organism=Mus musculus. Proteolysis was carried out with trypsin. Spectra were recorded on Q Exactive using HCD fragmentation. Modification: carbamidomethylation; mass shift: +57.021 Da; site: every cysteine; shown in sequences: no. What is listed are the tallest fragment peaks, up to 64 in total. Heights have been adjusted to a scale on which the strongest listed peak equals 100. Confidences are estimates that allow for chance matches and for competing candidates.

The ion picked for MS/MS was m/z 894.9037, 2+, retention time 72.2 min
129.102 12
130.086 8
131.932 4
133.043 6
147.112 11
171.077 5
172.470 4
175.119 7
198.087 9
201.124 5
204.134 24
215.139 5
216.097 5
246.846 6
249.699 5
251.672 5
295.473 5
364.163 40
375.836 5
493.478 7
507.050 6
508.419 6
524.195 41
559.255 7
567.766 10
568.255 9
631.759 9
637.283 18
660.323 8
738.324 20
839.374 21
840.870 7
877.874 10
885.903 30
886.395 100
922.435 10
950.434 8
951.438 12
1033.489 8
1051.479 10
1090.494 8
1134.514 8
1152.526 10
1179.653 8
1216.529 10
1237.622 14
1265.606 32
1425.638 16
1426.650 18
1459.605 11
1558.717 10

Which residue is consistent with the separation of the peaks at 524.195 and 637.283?
A residue mass of 113.084, that of leucine or isoleucine (L/I), matches the observed gap of 113.088.

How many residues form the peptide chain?
14 residues long.

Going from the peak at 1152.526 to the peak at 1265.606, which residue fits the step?
A difference of 113.080 is observed; it matches leucine or isoleucine (L/I), residue mass 113.084.

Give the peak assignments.
y1 +K = 147.112, y2 +G = 204.134, y3 +C = 364.163, y4 +C = 524.195, y5 +L = 637.283, y6 +T = 738.324, y7 +T = 839.374, b7 = 950.434, b8 +T = 1051.479, b9 +T = 1152.526, b10 +L = 1265.606, b11 +C = 1425.638, y1-H2O = 129.102, y1-NH3 = 130.086, b9-H2O = 1134.514, b9-H2O++ = 567.766, b9-NH3++ = 568.255, a7 = 922.435, a10 = 1237.622, precursor-H2O++ = 885.903, precursor-NH3++ = 886.395, int. LT = 215.139, imm C(cam) = 133.043, b11 isotope = 1426.650

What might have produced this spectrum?
QFRNCMLTTLCCGK
Confidence: 99%
Could also be: none